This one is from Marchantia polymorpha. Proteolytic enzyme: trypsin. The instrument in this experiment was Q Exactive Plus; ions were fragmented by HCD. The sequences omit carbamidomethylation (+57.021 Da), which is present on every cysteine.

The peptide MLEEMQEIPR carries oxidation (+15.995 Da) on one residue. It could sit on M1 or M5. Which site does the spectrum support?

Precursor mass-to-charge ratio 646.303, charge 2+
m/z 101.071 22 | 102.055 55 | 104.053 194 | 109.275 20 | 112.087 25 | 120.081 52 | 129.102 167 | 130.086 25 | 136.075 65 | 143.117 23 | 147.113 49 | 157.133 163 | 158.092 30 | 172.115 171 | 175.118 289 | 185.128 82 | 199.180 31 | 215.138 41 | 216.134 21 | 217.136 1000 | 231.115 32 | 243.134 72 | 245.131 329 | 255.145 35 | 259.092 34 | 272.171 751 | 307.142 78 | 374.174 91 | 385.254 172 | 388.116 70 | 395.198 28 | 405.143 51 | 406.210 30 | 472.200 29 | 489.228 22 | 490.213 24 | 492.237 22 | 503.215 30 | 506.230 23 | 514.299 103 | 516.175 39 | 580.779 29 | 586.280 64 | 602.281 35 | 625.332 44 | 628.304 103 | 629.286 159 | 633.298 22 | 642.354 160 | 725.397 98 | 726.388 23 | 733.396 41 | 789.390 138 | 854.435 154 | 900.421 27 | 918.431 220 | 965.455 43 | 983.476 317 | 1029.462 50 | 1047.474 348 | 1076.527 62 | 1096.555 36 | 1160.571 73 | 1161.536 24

ion(s): b2 at 245.131, y7 at 918.431 and y8 at 1047.474 | fits: M5 | does not fit: M1. Assigned site M5: MLEEM(ox)QEIPR.

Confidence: very high
Explained peaks: 217.14: a2 | 272.17: y2 | 1047.47: y8 | 245.13: b2 | 983.48: y8-CH4SO | 175.12: y1 | 918.43: y7 | 104.05: M immonium | 385.25: y3 | 642.35: y5 | 854.44: y7-CH4SO | 789.39: y6 | 514.30: y4 | 374.17: b3 | 243.13: LE internal | 102.06: E immonium | 405.14: EM(ox)Q internal | 1029.46: y8-H2O | 625.33: y5-NH3 | 215.14: LE-CO internal | 1096.56: y9-CH4SO | 255.15: y2-NH3 | 259.09: EE internal | 158.09: y1-NH3 | 503.22: b4 | 580.78: y9++ | 395.20: y6++ | 900.42: y7-H2O | 112.09: R-NH3 immonium | 101.07: Q immonium